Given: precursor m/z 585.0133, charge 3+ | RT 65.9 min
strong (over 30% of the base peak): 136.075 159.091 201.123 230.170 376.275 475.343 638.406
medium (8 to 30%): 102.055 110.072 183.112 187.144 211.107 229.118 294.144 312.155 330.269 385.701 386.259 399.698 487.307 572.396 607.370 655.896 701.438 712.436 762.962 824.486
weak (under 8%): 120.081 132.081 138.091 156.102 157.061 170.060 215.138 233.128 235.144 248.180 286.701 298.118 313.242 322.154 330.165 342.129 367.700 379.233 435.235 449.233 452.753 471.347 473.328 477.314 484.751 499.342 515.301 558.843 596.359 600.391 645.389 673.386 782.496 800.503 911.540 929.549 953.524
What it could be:
1. EVTIK[TMT6plex]EWYVK[TMT6plex] (confidence 0.99)
Mods: a TMT 6/10/11-plex tag on K5 and a TMT 6/10/11-plex tag on K10 | Formula: C78[13C]8H135N15[15N]2O21 | Precursor error: -2.7 ppm | Matched intensity: 74% | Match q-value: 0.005 | From protein: Lipoamide acyltransferase component of branched-chain alpha-keto acid dehydrogenase complex, mitochondrial (Dbt, P53395) | Residues: 78-87 | Species: Mus musculus | Neutral mass: 1752.018 Da
Marked peaks:
a1: 102.06
imm(Y): 136.08
imm(W): 159.09
int. TI-28: 187.14
a2: 201.12
b2-18: 211.11
int. TI: 215.14
b2: 229.12
tag ion: 230.17
b3-18: 312.16
b3: 330.17
y1: 376.28
int. IK[TMT6plex]: 471.35
y2: 475.34
int. K[TMT6plex]E: 487.31
int. TIK[TMT6plex]: 572.40
int. IK[TMT6plex]E: 600.39
y3: 638.41
y6(2+): 655.90
int. K[TMT6plex]EW: 673.39
int. TIK[TMT6plex]E: 701.44
y7(2+): 712.44
y8(2+): 762.96
b5-18: 782.50
b5: 800.50
y4: 824.49
b6-18: 911.54
b6: 929.55
y5: 953.52

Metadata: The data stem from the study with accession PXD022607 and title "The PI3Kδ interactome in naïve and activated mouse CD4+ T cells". The sample is from Mus musculus. Digestion enzyme: trypsin. The instrument was Q Exactive Plus, and the fragmentation method was HCD.